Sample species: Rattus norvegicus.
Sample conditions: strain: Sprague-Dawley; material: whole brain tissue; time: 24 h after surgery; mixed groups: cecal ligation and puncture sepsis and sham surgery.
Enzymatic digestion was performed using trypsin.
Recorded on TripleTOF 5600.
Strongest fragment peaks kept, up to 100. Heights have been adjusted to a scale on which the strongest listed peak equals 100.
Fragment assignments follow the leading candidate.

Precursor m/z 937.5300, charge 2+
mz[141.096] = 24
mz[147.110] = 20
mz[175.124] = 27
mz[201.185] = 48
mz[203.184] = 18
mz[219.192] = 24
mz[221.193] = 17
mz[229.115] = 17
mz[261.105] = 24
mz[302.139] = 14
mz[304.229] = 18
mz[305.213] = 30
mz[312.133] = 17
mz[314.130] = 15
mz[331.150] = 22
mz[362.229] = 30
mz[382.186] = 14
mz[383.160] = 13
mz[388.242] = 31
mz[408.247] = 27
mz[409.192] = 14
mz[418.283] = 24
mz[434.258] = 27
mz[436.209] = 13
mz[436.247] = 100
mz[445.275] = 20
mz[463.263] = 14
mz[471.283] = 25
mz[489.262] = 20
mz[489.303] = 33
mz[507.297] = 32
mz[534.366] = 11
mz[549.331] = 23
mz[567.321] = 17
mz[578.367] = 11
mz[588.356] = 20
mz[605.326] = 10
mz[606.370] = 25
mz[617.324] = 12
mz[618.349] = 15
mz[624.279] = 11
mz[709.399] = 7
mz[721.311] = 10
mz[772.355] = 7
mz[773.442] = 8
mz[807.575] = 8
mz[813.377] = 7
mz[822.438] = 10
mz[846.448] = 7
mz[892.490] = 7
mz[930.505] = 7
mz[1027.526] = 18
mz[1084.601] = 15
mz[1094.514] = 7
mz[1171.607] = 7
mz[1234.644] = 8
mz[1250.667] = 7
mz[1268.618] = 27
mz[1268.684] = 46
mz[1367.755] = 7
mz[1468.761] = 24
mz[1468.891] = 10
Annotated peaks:
- y8, 930.505
- y10, 1084.601
- y11, 1171.607
- y12, 1268.684
- y13, 1367.755
- y14, 1468.761
- b3, 606.370
- y12-18, 1250.667
- b2-18, 489.303
- b3-18, 588.356
- tag ion, 305.213
Best candidate: [iTRAQ8plex]-TTVPSGPPMTAILER
Assignment confidence: 0.90
Other candidates: -
Modifications: an iTRAQ 8-plex tag on the N-terminus; Chemical formula: C75[13C]7H140N21[15N]O25S; Theoretical neutral mass: 1873.0286 Da; Precursor mass error: +9.0 ppm; Backbone bonds with an ion: 6 of 14; Protein: SET binding factor 1 (Sbf1, M0RAP5); Measured neutral mass: 1873.045 Da; Stretches of unproven order: G6-P7, P8-R15